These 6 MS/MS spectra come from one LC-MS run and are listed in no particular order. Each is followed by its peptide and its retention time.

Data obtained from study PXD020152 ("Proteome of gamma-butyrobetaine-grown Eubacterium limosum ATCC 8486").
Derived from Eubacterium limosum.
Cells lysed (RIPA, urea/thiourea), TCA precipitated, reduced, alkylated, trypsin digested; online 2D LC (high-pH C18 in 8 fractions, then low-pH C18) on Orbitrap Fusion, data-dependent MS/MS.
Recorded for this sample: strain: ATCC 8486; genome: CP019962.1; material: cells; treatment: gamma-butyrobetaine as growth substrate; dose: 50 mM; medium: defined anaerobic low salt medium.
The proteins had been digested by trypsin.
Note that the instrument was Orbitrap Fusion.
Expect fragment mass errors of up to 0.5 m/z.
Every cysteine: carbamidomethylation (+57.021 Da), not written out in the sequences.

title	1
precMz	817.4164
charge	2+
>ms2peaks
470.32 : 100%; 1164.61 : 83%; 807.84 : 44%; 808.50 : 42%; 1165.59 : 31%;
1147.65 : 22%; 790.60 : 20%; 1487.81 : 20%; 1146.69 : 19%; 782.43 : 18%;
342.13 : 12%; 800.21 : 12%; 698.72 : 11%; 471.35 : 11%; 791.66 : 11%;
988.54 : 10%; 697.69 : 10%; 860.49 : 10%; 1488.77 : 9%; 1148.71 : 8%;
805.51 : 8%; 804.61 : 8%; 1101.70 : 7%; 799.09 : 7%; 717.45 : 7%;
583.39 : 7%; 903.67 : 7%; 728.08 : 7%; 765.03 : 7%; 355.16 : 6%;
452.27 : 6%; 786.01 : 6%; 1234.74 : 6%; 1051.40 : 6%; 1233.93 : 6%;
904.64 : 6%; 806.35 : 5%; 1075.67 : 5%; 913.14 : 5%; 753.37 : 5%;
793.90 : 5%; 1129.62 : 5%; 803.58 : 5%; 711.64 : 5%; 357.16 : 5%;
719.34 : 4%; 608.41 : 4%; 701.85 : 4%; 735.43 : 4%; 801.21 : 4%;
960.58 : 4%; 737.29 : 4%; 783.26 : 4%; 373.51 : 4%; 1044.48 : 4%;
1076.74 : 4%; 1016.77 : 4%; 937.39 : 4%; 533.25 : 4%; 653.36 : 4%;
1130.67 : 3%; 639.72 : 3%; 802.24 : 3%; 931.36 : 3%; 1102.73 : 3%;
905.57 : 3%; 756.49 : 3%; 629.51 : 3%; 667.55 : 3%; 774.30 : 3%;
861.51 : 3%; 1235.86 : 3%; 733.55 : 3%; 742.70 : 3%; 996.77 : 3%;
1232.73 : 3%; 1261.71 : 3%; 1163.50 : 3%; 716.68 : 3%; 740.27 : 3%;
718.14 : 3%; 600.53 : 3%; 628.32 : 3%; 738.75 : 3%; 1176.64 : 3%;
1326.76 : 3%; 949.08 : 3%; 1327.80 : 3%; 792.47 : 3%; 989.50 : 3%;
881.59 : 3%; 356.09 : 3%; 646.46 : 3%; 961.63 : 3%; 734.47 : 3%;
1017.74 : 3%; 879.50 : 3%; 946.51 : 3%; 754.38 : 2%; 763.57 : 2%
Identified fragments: 470.32 = y_4, 1164.61 = b_10, 808.50 = p-H2O^2+, 1165.59 = b_10 iso1, 1147.65 = b_10-NH3, 1487.81 = b_13, 1146.69 = b_10-H2O, 471.35 = y_4 iso1, 988.54 = y_8, 860.49 = y_7, 1488.77 = b_13 iso1, 1148.71 = b_10-NH3 iso1, 1101.70 = y_9, 583.39 = y_5, 452.27 = y_4-H2O, 533.25 = b_5, 1102.73 = y_9 iso1, 756.49 = b_7-H2O, 861.51 = y_7 iso1, 1232.73 = y_10, 1261.71 = b_11, 628.32 = b_6-H2O, 989.50 = y_8 iso1, 646.46 = b_6
Top candidate: SISNMLQYNIPPEK
Assignment confidence: 99%
Recorded at 30.3 min

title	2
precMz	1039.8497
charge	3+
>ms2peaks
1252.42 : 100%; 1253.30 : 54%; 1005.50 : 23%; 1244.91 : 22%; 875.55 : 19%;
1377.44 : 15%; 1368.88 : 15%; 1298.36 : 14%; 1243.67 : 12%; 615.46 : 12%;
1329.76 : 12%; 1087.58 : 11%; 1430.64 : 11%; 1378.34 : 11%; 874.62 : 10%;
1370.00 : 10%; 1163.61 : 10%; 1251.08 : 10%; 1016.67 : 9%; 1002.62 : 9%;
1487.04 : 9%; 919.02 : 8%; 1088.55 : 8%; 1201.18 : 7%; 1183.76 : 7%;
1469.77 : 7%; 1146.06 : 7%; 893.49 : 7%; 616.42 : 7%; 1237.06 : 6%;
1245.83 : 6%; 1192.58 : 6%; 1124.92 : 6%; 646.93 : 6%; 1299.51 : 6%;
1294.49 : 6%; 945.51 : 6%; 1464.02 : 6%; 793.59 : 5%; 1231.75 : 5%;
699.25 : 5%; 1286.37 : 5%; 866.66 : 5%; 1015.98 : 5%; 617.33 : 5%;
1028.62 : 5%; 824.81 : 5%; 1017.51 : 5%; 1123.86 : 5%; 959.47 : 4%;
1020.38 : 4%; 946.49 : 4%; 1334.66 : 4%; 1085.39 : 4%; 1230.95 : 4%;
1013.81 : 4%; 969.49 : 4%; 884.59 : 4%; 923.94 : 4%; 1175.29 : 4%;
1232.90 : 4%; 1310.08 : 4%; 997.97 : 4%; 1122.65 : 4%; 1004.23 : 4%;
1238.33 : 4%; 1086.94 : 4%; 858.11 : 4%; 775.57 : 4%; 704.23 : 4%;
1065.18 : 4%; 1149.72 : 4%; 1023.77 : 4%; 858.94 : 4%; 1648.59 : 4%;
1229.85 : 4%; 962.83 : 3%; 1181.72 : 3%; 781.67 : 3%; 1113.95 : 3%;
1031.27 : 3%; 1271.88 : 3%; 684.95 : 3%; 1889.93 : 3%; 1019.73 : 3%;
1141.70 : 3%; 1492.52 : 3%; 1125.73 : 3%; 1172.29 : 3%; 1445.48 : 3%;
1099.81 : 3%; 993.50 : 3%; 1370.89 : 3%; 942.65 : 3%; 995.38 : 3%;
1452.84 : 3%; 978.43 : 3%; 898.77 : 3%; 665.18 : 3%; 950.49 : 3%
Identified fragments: 875.55 = b_17^2+, 1368.88 = y_14, 1329.76 = b_27^2+, 1430.64 = b_14, 874.62 = y_8, 1370.00 = y_14 iso1, 1016.67 = y_10, 1469.77 = y_15, 945.51 = y_9, 1286.37 = b_26^2+, 1017.51 = y_10 iso1, 946.49 = y_9 iso1, 1122.65 = b_23^2+, 775.57 = y_7, 1271.88 = y_13, 1172.29 = b_24^2+, 665.18 = b_6
Top candidate: EGDEAYKPQSGGNPAFTPALAAAVEVSEALK
Assignment confidence: 99%
Recorded at 37.7 min

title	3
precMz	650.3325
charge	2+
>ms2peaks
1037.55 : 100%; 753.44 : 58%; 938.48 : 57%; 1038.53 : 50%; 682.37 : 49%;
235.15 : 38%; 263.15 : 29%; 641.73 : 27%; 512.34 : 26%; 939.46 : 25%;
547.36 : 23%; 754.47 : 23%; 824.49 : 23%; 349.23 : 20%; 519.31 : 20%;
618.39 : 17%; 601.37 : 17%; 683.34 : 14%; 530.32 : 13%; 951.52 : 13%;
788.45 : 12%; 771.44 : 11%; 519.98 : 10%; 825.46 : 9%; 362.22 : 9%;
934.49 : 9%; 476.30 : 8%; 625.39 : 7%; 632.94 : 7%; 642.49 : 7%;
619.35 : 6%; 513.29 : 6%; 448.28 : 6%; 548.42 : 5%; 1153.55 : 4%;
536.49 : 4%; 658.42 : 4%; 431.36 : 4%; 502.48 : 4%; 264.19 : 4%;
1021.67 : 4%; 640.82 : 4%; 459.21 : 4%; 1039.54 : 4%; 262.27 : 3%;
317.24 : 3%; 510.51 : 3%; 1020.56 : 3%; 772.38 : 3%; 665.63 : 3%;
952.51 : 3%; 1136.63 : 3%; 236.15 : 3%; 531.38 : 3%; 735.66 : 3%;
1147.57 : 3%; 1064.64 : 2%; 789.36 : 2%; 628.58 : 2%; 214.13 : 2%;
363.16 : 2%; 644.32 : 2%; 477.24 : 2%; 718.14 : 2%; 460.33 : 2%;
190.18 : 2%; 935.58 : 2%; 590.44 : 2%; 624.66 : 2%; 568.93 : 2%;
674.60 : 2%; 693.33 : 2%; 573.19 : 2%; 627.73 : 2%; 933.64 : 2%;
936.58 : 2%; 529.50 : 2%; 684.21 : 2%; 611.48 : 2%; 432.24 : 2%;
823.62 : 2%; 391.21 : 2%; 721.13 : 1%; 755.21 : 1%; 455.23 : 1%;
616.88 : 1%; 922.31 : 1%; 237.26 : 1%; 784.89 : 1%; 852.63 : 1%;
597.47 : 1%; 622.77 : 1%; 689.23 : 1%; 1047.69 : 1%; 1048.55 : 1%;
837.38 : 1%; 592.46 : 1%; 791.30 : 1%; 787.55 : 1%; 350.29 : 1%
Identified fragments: 1037.55 = y_10, 753.44 = y_7, 938.48 = y_9, 682.37 = y_6, 235.15 = a_2, 263.15 = b_2, 512.34 = y_4, 939.46 = y_9 iso1, 547.36 = b_5, 754.47 = y_7 iso1, 824.49 = y_8, 349.23 = y_3, 519.31 = a_5 or y_10^2+, 618.39 = b_6, 601.37 = b_6-NH3, 683.34 = y_6 iso1, 530.32 = b_5-NH3, 951.52 = b_9, 788.45 = b_8, 771.44 = b_8-NH3, 825.46 = y_8 iso1, 362.22 = b_3, 934.49 = b_9-NH3, 476.30 = b_4, 625.39 = y_5, 619.35 = b_6 iso1, 513.29 = y_4 iso1, 448.28 = a_4, 548.42 = b_5 iso1, 1153.55 = b_11, 658.42 = b_7-NH3, 1021.67 = b_10-NH3, 459.21 = b_4-NH3, 262.27 = y_2, 772.38 = b_8-NH3 iso1, 952.51 = b_9 iso1, 531.38 = b_5-NH3 iso1, 789.36 = b_8 iso1, 363.16 = b_3 iso1, 477.24 = b_4 iso1, 935.58 = b_9-NH3 iso1, 350.29 = y_3 iso1
Top candidate: YVVNAAGLYSDK
Assignment confidence: 99%
Recorded at 27.1 min

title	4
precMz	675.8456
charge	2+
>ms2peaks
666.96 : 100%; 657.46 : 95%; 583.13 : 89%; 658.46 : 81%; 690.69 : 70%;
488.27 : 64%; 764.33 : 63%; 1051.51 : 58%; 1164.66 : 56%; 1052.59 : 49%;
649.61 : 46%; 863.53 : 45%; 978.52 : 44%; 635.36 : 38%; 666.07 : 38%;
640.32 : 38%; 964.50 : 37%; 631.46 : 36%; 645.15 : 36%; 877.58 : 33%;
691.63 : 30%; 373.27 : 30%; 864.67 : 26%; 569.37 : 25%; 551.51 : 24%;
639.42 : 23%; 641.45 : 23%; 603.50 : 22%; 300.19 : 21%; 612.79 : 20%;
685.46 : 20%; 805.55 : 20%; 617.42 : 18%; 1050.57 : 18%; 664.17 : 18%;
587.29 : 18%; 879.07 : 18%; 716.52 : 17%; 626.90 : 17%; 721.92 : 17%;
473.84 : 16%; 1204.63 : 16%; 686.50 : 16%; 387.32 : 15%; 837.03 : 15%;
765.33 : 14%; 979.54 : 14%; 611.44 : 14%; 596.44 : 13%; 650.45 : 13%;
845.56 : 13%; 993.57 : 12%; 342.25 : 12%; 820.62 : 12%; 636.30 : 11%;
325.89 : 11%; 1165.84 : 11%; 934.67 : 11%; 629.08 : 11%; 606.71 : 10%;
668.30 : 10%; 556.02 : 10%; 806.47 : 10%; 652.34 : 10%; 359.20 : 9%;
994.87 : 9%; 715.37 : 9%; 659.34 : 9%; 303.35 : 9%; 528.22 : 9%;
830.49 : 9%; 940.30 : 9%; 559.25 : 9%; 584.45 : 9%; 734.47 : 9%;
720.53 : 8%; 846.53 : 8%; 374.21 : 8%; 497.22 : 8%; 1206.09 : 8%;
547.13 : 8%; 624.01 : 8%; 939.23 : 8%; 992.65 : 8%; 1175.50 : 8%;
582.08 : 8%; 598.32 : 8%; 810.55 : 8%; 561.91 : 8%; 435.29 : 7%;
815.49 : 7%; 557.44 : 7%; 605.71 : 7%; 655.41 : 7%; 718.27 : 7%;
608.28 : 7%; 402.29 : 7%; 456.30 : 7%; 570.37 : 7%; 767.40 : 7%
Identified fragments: 666.96 = p-H2O^2+, 583.13 = y_10^2+, 488.27 = y_4, 764.33 = y_6, 1051.51 = y_9, 1164.66 = y_10, 1052.59 = y_9 iso1, 863.53 = b_8, 978.52 = b_9, 635.36 = y_5, 964.50 = y_8, 877.58 = y_7, 373.27 = y_3, 864.67 = b_8 iso1, 569.37 = b_6-H2O, 300.19 = b_3, 587.29 = b_6, 716.52 = b_7, 1204.63 = b_11, 387.32 = b_4, 765.33 = y_6 iso1, 979.54 = b_9 iso1, 845.56 = b_8-H2O, 636.30 = y_5 iso1, 1165.84 = y_10 iso1, 359.20 = a_4, 846.53 = b_8-H2O iso1, 374.21 = y_3 iso1, 456.30 = b_5-H2O
Top candidate: SVISSLEFDPEK
Assignment confidence: 99%
Recorded at 31.0 min

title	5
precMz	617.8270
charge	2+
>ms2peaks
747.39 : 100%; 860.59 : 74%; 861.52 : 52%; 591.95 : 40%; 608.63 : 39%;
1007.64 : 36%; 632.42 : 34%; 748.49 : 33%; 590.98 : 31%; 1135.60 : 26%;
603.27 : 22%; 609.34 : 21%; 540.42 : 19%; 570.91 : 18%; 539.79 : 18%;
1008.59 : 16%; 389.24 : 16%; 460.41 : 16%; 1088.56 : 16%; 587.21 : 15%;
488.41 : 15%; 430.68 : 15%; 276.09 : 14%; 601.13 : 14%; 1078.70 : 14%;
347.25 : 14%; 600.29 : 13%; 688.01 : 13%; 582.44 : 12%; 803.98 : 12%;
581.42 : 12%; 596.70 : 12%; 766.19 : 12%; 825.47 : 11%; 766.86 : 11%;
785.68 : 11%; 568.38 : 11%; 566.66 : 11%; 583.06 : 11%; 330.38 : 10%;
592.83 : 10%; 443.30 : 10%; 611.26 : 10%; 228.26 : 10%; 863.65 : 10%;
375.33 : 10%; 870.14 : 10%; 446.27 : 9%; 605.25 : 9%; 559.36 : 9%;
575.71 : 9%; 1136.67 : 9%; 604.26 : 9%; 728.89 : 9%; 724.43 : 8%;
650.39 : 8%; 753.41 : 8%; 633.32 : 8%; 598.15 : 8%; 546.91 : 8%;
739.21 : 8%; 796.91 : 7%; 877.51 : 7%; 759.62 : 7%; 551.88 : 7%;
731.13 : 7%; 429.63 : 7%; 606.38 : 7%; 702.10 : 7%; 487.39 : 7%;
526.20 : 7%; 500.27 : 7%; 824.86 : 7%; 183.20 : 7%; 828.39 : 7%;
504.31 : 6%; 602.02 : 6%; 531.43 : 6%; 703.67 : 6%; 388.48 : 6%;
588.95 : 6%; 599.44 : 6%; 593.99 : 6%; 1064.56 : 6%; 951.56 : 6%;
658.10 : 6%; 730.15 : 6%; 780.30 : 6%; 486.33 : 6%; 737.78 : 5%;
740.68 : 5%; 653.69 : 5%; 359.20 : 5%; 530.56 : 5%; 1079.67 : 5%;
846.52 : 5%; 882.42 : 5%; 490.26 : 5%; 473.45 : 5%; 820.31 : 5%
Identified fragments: 747.39 = y_6, 860.59 = y_7, 861.52 = y_7 iso1, 608.63 = p-H2O^2+, 1007.64 = y_8, 632.42 = y_5, 748.49 = y_6 iso1, 1135.60 = y_10, 603.27 = b_6, 539.79 = y_9^2+, 1008.59 = y_8 iso1, 389.24 = y_3, 1088.56 = b_10, 488.41 = b_5, 276.09 = y_2, 1078.70 = y_9, 347.25 = a_4, 568.38 = y_10^2+, 228.26 = b_3, 375.33 = b_4, 446.27 = y_4, 1136.67 = y_10 iso1, 604.26 = b_6 iso1, 633.32 = y_5 iso1, 828.39 = b_8-H2O, 504.31 = y_8^2+, 1079.67 = y_9 iso1, 846.52 = b_8
Top candidate: VGAFLDWGLEK
Assignment confidence: 99%
Recorded at 34.2 min

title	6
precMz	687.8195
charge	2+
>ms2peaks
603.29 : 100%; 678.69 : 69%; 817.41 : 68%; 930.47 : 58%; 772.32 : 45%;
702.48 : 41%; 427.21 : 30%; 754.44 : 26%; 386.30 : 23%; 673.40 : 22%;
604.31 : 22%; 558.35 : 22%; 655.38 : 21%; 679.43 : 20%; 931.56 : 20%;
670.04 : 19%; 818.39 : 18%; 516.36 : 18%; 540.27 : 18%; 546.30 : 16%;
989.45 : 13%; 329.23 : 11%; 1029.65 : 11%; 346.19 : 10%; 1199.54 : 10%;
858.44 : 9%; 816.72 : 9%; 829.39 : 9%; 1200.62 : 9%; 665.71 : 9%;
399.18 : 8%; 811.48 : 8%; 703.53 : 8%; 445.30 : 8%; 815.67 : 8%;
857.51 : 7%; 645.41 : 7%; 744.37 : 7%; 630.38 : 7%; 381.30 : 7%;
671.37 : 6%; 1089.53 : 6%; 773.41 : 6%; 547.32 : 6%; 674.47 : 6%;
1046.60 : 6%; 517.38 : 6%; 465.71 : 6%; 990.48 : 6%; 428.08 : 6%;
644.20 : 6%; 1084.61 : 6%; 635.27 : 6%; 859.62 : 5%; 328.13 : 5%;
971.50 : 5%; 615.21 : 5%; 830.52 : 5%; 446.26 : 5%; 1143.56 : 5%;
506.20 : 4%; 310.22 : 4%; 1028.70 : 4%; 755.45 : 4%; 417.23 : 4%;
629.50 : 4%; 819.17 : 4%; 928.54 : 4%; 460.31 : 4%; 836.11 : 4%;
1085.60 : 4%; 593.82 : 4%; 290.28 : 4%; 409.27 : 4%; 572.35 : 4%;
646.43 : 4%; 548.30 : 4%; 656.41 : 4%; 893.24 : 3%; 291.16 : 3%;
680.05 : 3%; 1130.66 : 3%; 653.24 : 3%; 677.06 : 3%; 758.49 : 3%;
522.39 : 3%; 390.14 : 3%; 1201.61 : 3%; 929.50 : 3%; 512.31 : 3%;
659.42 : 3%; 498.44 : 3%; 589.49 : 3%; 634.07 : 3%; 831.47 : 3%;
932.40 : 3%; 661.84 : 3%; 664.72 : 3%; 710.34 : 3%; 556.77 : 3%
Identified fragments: 603.29 = y_6, 678.69 = p-H2O^2+, 817.41 = y_8, 930.47 = y_9, 772.32 = b_7, 702.48 = y_7, 427.21 = b_4-H2O, 754.44 = b_7-H2O, 386.30 = y_4, 673.40 = b_6, 604.31 = y_6 iso1, 558.35 = b_5, 655.38 = b_6-H2O, 931.56 = y_9 iso1, 818.39 = y_8 iso1, 540.27 = b_5-H2O, 546.30 = y_5, 989.45 = b_9, 329.23 = y_3, 1029.65 = y_10, 346.19 = b_3, 829.39 = b_8, 1200.62 = b_12, 811.48 = b_8-H2O, 703.53 = y_7 iso1, 445.30 = b_4, 773.41 = b_7 iso1, 547.32 = y_5 iso1, 674.47 = b_6 iso1, 1046.60 = b_10, 990.48 = b_9 iso1, 428.08 = b_4-H2O iso1, 328.13 = b_3-H2O, 971.50 = b_9-H2O, 830.52 = b_8 iso1, 1143.56 = b_11, 755.45 = b_7-H2O iso1, 417.23 = a_4, 656.41 = b_6-H2O iso1, 1130.66 = y_11, 1201.61 = b_12 iso1
Top candidate: EDTVLDVGCGPGR
Assignment confidence: 99%
Recorded at 25.9 min